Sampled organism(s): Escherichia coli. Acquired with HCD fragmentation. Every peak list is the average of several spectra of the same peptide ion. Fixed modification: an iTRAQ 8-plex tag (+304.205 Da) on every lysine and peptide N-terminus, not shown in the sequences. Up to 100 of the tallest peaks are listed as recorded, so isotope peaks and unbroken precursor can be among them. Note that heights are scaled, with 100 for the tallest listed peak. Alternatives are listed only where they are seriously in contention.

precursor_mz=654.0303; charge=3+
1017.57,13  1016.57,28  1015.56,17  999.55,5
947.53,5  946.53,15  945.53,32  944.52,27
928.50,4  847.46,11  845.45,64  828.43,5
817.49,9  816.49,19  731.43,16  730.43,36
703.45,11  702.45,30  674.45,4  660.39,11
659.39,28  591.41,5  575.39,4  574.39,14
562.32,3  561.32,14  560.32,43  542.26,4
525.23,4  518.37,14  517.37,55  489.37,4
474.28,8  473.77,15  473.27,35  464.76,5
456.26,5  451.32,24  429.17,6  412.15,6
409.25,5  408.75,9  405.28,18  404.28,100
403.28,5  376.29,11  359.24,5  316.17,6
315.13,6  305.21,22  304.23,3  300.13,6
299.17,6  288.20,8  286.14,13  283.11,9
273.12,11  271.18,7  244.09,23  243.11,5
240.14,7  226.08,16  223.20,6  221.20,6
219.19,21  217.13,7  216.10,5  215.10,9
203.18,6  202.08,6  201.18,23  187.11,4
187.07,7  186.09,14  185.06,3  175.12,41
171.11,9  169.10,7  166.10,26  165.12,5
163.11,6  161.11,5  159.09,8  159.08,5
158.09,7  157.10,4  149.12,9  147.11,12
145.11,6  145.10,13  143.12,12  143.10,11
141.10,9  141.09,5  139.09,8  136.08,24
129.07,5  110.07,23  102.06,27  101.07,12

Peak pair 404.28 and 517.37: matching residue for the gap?
The residue matching the gap of 113.09 is leucine or isoleucine (L/I), residue mass 113.08.

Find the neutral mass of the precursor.
1959.069 Da. Working: subtract the proton mass 1.00728 from the m/z, then multiply by 3.

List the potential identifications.
  VIGQNEAVDAVSNAIR: 99%

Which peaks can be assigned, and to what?
Imm-Q: 101.07
Imm-E: 102.06
int(IG-CO): 143.12
y1-NH3: 158.09
int(DA-CO): 159.08
int(VS-H2O): 169.10
int(IG): 171.11
y1: 175.12
int(GQ): 186.09
int(DA): 187.07
int(VS): 187.11
int(SN): 202.08
int(VD): 215.10
int(NE-CO): 216.10
int(NE-H2O): 226.08
int(QN): 243.11
int(NE): 244.09
y2-NH3: 271.18
int(SNA): 273.12
int(AVD): 286.14
y2: 288.20
int(IGQ): 299.17
int(GQN): 300.13
tag ion: 305.21
int(NEA): 315.13
y3: 359.24
a1: 376.29
b1: 404.28
b1 13C: 405.28
int(GQNE): 429.17
y4-NH3: 456.26
a2: 489.37
b2: 517.37
b2 13C: 518.37
y5: 560.32
y5 13C: 561.32
y5 13C2: 562.32
b3: 574.39
b3 13C: 575.39
y6: 659.39
y6 13C: 660.39
a4: 674.45
b4: 702.45
b4 13C: 703.45
y7: 730.43
y7 13C: 731.43
b5: 816.49
b5 13C: 817.49
y8-NH3: 828.43
y8: 845.45
b6-NH3: 928.50
y9: 944.52
b6: 945.53
b6 13C: 946.53
b6 13C2: 947.53
b7-NH3: 999.55
y10: 1015.56
b7: 1016.57
b7 13C: 1017.57

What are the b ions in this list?
b1, b2, b3, b4, b5, b6 and b7.

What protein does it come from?
Chaperone protein ClpB (clpB, P63284), residues 570 to 585.

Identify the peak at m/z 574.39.
For m/z 574.39, the assignment is b3: the first 3 residues (VIG), charge 1+.